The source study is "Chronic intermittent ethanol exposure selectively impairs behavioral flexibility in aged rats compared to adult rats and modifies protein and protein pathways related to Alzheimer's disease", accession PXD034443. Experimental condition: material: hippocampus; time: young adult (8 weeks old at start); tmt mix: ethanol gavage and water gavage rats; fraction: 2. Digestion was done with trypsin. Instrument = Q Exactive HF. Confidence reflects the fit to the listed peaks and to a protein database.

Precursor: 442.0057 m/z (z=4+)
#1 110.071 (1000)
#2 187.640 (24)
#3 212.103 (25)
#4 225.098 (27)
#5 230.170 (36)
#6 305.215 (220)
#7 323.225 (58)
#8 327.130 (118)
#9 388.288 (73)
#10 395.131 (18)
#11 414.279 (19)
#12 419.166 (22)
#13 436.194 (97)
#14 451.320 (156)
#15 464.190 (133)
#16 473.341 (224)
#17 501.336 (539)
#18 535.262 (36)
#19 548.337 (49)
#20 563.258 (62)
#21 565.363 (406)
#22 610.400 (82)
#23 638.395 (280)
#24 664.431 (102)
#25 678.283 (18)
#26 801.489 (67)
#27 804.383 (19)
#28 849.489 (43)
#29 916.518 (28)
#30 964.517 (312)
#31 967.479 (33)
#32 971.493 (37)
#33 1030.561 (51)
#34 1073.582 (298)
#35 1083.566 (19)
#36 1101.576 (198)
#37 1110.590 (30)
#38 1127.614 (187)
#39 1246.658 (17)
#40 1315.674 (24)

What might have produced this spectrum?
[TMTpro]-PVHPNDHVNK[TMTpro] (0.99)

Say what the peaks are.
110.071 Imm-H; 212.103 internal PN; 305.215 intact tag; 327.130 internal PND; 451.320 y1; 464.190 internal HPND; 473.341 a2; 501.336 b2; 548.337 y2-NH3; 563.258 internal PNDHV; 565.363 y2; 610.400 a3; 638.395 b3; 664.431 y3; 801.489 y4; 849.489 b5; 916.518 y5; 964.517 b6; 1030.561 y6; 1073.582 a7; 1083.566 b7-H2O; 1101.576 b7; 1110.590 y7-NH3; 1127.614 y7; 1246.658 y8-H2O